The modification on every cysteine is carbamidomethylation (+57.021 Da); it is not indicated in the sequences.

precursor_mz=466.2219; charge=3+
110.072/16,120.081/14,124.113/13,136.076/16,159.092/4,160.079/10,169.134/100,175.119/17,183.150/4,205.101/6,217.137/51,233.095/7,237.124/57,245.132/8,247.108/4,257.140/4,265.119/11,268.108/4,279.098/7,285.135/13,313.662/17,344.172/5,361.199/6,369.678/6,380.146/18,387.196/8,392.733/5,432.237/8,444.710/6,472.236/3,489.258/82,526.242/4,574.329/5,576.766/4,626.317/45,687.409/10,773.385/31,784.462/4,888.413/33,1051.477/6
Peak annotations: 175.119 [y1], 361.199 [y2], 432.237 [y3], 489.258 [y4], 626.317 [y5], 313.662 [y5 2+], 773.385 [y6], 387.196 [y6 2+], 888.413 [y7], 444.710 [y7 2+], 1051.477 [y8], 526.242 [y8 2+], 576.766 [y9 2+], 245.132 [b2], 344.172 [y2-NH3], 472.236 [y4-NH3], 217.137 [a2], 205.101 [internal MT-CO], 233.095 [internal MT], 237.124 [internal TY-CO], 247.108 [internal TY-H2O], 257.140 [internal FH-CO], 265.119 [internal TY], 279.098 [internal YD], 285.135 [internal FH], 380.146 [internal TYD], 110.072 [imm H], 120.081 [imm F], 136.076 [imm Y], 159.092 [imm W]
Proposed peptide: IMTYDFHGAWR
Assignment confidence: 99%
Lower-ranked matches: none
PTMs: none | Theoretical neutral mass: 1395.6394 Da | Precursor error: +3.2 ppm | Bonds covered: 9 of 10 | Protein match: Chitinase-3-like protein 1 (CHI3L1, P36222) | Stretches of unproven order: I1-M2

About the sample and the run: The specimen is from Homo sapiens. Fragmented using HCD.